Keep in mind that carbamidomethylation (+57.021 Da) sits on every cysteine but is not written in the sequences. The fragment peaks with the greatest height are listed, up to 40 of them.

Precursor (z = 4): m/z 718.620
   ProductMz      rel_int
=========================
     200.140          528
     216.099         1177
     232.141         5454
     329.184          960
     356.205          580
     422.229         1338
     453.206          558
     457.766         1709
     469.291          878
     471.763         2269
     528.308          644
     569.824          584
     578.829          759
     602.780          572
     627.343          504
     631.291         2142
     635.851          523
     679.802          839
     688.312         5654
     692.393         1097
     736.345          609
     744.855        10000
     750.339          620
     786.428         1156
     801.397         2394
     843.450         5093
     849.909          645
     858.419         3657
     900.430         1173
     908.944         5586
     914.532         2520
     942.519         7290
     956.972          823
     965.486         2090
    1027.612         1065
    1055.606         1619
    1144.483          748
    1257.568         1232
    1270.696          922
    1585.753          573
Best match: AAGRLPGYGVITNIINGGLECGRGQDGR 99%
PTMs: only the fixed ones | Theoretical neutral mass: 2870.4570 Da | Matched intensity: 90% | Cleavages seen: 14 of 27 | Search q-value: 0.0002
Labelled peaks:
- 232.14: y_2 +GR
- 453.21: y_8++
- 602.78: y_11++ +GLE
- 631.29: y_12++ +G
- 688.31: y_13++ +N
- 744.86: y_14++ +I
- 801.40: y_15++ +I
- 858.42: y_16++ +N
- 908.94: y_17++ +T
- 965.49: y_18++ +I
- 356.21: b_4
- 469.29: b_5 +L
- 786.43: b_8 +PGY
- 843.45: b_9 +G
- 422.23: b_9++
- 942.52: b_10 +V
- 471.76: b_10++
- 1055.61: b_11 +I
- 528.31: b_11++
- 578.83: b_12++ +T
- 1270.70: b_13 +N
- 635.85: b_13++
- 692.39: b_14++ +I
- 679.80: y_13-NH3++
- 736.35: y_14-NH3++
- 849.91: y_16-NH3++
- 900.43: y_17-NH3++
- 956.97: y_18-NH3++
- 569.82: b_12-H2O++
- 627.34: b_13-NH3++
- 1027.61: a_11
- 216.10: internal TN
- 329.18: internal ITN

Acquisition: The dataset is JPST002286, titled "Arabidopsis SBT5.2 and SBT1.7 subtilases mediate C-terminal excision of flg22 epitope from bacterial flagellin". Conditions of this sample: organism: Arabidopsis thaliana; strain: Columbia; material: submerged culture medium; genotype: wild type; medium: B5 liquid medium with 1% sucrose; extract: Lys-C/trypsin digest. enzyme=trypsin. Spectra were acquired by HCD fragmentation; the instrument was Q Exactive.